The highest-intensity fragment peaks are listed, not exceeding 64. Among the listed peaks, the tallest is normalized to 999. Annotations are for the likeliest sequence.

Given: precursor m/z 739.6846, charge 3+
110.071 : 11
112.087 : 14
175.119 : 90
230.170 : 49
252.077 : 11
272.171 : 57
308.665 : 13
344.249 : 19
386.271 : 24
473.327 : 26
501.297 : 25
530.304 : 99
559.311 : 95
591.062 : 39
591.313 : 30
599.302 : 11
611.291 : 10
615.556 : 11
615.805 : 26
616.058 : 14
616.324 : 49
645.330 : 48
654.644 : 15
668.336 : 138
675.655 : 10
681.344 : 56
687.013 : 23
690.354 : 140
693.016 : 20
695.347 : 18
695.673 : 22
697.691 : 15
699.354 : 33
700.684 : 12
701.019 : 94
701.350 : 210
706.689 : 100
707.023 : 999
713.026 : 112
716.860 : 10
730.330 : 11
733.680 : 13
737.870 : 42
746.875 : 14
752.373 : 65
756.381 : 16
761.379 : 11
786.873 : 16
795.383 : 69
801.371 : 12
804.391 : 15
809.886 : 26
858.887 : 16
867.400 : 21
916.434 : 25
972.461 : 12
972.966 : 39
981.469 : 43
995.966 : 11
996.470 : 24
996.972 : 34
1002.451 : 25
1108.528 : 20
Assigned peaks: 175.119 [y1] | 530.304 [y4] | 645.330 [y5] | 559.311 [y7++] | 386.271 [b1] | 501.297 [b2] | 616.324 [b3] | 308.665 [b3++] | 716.860 [y10-H3PO4++] | 752.373 [y11-H3PO4++] | 809.886 [y12-H3PO4++] | 867.400 [y13-H3PO4++] | 599.302 [b3-NH3] | 756.381 [b5-H3PO4] | 1002.451 [b7-H3PO4] | 737.870 [b9-H3PO4++] | 795.383 [b10-H3PO4++] | 916.434 [b12-H3PO4++] | 707.023 [p-H3PO4+++] | 733.680 [p-H2O+++] | 112.087 [imm(R-NH3)] | 230.170 [cleaved tag]
Peptide: (tmt)-RDDAS(ph)MDK(tmt)DDNQIR
ID confidence: 99%
Runners-up: none
Modified residues: a TMT 6/10/11-plex tag on the N-terminus, phosphorylation on S5 and a TMT 6/10/11-plex tag on K8 | Formula: C80[13C]8H148N25[15N]2O35PS | Calculated monoisotopic mass: 2216.0299 Da | Backbone bonds with an ion: 7 of 13 | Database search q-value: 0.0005 | Protein match: R3H domain-containing protein 2 isoform X1 (r3hdm2, A0AC58JWM1) | Taxon: Danio rerio

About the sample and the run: Biological source: Danio rerio. Experimental condition: material: liver; extract: IMAC phosphopeptide enrichment; tmt mix: wild type and elovl6 knockout livers. Proteolysis: trypsin. Fragment spectra were generated by HCD and measured on Q Exactive Plus.